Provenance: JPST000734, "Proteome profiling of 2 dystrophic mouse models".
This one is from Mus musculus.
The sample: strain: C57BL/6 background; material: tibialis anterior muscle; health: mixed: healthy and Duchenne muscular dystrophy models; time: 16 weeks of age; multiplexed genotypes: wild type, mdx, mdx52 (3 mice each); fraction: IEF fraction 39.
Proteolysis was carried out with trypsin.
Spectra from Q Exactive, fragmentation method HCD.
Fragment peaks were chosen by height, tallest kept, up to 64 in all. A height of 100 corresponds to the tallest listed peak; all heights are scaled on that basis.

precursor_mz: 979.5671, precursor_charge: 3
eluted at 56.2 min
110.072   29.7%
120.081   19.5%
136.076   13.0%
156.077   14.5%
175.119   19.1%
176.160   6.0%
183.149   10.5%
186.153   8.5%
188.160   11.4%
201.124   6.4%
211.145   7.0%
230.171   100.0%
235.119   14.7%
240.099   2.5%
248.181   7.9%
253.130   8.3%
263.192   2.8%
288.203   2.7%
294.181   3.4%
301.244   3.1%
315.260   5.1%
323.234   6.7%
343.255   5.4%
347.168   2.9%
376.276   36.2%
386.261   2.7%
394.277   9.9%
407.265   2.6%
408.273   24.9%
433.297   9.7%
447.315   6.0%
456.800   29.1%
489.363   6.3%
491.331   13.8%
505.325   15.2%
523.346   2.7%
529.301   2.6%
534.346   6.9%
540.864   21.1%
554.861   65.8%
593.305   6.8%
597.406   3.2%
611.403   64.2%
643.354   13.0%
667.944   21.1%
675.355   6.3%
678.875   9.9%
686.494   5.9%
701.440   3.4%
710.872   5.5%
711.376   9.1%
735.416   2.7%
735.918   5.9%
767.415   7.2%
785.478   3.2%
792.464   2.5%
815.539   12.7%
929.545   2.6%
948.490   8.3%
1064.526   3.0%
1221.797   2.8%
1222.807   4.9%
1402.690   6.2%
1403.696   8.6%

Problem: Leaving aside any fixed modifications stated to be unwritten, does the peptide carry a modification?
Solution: Yes, list a TMT 6/10/11-plex tag on the N-terminus and a TMT 6/10/11-plex tag on K2.

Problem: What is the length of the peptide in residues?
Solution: The peptide has 22 residues.

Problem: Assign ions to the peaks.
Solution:
175.119,y1
347.168,y3
593.305,y5
948.490,y8
1402.690,y12
686.494,b2
815.539,b3
408.273,b3++
456.800,b4++
505.325,b5++
554.861,b6++
1221.797,b7
611.403,b7++
667.944,b8++
301.244,a1
294.181,int. PPV
407.265,int. PPVL
120.081,immonium F
230.171,intact tag
1403.696,y12 M+1

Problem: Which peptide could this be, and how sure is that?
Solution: [TMT6plex]-VK[TMT6plex]EPPVLIVTPLEDQQVFVGDR 99%